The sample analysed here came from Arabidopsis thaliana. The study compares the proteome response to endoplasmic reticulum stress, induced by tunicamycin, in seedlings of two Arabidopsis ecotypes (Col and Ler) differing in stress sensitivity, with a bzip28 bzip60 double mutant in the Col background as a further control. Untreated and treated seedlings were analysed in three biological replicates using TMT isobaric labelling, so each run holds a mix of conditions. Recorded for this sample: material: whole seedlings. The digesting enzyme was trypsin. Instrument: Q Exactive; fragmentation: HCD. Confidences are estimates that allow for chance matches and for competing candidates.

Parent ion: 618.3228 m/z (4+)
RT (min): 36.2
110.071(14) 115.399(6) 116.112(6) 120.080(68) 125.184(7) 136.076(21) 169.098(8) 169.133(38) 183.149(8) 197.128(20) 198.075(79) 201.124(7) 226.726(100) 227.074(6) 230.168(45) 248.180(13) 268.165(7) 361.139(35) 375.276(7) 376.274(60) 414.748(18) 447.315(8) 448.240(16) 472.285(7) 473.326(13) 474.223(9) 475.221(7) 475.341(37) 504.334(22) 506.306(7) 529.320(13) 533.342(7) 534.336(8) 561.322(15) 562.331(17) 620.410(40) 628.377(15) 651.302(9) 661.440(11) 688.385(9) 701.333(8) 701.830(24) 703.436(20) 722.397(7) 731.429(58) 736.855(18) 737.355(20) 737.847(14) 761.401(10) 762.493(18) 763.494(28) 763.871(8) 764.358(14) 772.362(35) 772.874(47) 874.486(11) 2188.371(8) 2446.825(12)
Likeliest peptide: [TMT6plex]-MSLGLPVAATVNC[Carbamidomethyl]ADNTGAK[TMT6plex] and a sodium ion in place of a proton (+21.982 Da), position not fixed by the fragments
ID confidence: 40%
Other contenders: n/a
Ions assigned: 230.168 = intact tag, 268.165 = internal-GLP, 376.274 = y1, 447.315 = y2, 448.240 = b2, 504.334 = y3, 561.322 = b3, 701.333 = y11 2+, 703.436 = a5, 731.429 = b5, 736.855 = y12 2+, 737.355 = y12 2+ M+1, 737.847 = y12 2+ M+2, 772.362 = y13 2+, 772.874 = y13 2+ M+1